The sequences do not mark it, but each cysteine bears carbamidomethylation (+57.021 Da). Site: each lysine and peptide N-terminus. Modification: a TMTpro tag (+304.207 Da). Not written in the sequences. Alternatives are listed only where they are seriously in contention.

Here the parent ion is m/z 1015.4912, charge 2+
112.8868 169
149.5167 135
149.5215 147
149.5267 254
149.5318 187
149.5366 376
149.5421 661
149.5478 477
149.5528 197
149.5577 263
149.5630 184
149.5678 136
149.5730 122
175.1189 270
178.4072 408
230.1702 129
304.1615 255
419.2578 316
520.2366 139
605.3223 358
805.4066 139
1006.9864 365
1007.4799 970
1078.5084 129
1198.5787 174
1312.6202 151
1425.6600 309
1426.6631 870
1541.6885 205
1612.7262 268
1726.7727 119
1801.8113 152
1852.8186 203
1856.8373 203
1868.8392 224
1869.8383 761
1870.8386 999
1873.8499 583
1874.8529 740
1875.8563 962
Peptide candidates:
* NADNNSSAFTALSEER (confident)
Modifications: only the fixed ones; Chemical formula: C77[13C]7H133N23[15N]2O33; Monoisotopic mass: 2028.9673 Da; Precursor mass error: +0.3 ppm; Share of listed intensity explained: 24%; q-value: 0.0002; Protein's organism: Homo sapiens; Precursor neutral mass: 2028.968 Da; Stretches of unproven order: A2-D3, N4-S7, T10-L12, S13-E14
Peak labels: 175.1189 = y1 +R, 304.1615 = y2 +E, 520.2366 = y4 +SE, 805.4066 = y7 +TAL, 1425.6600 = y13, 419.2578 = b1 +N, 605.3223 = b3 +AD, 1007.4799 = b7, 1078.5084 = b8 +A, 1006.9864 = parent-NH3²⁺

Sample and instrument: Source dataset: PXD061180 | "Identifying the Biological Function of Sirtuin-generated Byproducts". Sample species: Homo sapiens. The peptides result from digestion with trypsin. Acquired on Orbitrap Fusion Lumos with HCD.